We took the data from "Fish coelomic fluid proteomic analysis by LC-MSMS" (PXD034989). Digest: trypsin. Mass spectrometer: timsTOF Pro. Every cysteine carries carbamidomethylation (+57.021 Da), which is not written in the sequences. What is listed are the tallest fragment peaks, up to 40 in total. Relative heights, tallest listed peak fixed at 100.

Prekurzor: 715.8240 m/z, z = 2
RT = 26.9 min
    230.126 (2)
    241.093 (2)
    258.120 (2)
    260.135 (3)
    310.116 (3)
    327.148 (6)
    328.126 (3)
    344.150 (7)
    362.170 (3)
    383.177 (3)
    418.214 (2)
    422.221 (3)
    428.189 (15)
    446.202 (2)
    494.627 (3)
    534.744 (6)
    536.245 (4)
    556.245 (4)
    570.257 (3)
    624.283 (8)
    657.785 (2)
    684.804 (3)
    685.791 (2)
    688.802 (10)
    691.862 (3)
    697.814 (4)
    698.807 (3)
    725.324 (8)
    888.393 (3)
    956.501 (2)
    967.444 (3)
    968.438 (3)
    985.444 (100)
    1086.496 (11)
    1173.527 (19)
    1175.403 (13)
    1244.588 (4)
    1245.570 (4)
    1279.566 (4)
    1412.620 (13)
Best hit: WASTPYTSDSSTK (prob. 0.99)
Modifications: none
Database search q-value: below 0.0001
Precursor neutral mass: 1429.633 Da
What each peak is: y9 = 985.444, y11 = 1173.527, b4-H2O = 428.189, y10 = 1086.496, y7 = 725.324, y6 = 624.283, y10-H2O 2+ = 534.744, b3-H2O = 327.148, y9-H2O = 967.444, y8 = 888.393, internal-TPY = 362.170, y4 = 422.221, b4 = 446.202, a2 = 230.126, b2 = 258.120